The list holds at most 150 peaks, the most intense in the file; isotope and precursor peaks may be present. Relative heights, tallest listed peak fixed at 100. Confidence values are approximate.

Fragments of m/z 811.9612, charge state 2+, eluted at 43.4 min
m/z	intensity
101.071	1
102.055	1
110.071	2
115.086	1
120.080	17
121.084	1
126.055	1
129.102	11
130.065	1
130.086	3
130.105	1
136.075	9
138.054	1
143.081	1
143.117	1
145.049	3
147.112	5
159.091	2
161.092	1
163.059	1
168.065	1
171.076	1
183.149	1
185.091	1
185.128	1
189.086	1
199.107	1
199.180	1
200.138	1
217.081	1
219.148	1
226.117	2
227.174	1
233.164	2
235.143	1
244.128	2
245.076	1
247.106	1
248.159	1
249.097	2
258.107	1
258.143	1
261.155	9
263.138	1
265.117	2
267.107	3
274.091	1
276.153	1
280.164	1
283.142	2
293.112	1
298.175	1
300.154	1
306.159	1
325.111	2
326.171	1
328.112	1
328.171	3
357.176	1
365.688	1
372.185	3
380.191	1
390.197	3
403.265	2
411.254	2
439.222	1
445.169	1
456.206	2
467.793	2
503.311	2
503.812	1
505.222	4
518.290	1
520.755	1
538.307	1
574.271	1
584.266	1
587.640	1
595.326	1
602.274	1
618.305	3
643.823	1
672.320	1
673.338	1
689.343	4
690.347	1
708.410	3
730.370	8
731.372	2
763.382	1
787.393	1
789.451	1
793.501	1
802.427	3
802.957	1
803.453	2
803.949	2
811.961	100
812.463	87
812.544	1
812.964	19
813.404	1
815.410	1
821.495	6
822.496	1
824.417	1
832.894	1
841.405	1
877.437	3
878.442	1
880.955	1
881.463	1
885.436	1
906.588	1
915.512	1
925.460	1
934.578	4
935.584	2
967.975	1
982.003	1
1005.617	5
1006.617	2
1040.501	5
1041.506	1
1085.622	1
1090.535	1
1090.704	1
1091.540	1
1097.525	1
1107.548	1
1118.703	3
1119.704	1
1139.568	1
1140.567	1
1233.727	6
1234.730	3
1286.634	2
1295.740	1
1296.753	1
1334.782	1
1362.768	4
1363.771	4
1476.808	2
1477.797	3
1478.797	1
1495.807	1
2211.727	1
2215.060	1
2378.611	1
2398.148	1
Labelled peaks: 147.112 [y1 +K], 261.155 [y2 +N], 390.197 [y3 +E], 505.222 [y4 +D], 618.305 [y5 +L], 689.343 [y6 +A], 802.427 [y7 +I], 915.512 [y8 +I], 1085.622 [y10 +GL], 1295.740 [y12 +PL], 328.171 [b2 +[Carbamidomethyl]-RN], 538.307 [b4 +PL], 595.326 [b5 +G], 708.410 [b6 +L], 821.495 [b7 +I], 411.254 [b7(2+)], 934.578 [b8 +I], 467.793 [b8(2+)], 1005.617 [b9 +A], 503.311 [b9(2+)], 1118.703 [b10 +L], 1233.727 [b11 +D], 1362.768 [b12 +E], 1476.808 [b13 +N], 129.102 [y1-18], 130.086 [y1-17], 244.128 [y2-17], 372.185 [y3-18], 672.320 [y6-17], 793.501 [a7], 906.588 [a8], 1090.704 [a10], 802.957 [prec-18(2+)], 803.453 [prec-17(2+)], 811.961 [prec(2+)], 300.154 [int(ALD)], 102.055 [imm(E)], 130.105 [y1-18 13C], 503.812 [b9(2+) 13C], 690.347 [y6 13C], 803.949 [prec-17(2+) 13C], 812.463 [prec(2+) 13C], 812.964 [prec(2+) 13C2], 822.496 [b7 13C], 935.584 [b8 13C], 1006.617 [b9 13C], 1119.704 [b10 13C], 1234.730 [b11 13C], 1296.753 [y12 13C], 1363.771 [b12 13C]
Leading candidate: [Carbamidomethyl]-RNPLGLIIALDENK (confidence 55%)
Observed mass: 1621.908 Da

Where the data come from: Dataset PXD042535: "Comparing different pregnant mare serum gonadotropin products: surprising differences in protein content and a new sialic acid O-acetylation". Sample from Equus caballus. The study compares the protein composition and the site-specific N-glycosylation of four commercial pregnant mare serum gonadotropin (equine chorionic gonadotropin) products by proteomics. Each product is one run, analysed for protein identification and glycopeptides. The sample: material: pregnant mare serum gonadotropin product; product: company B. Digestion was done with trypsin. Data acquired on Q Exactive.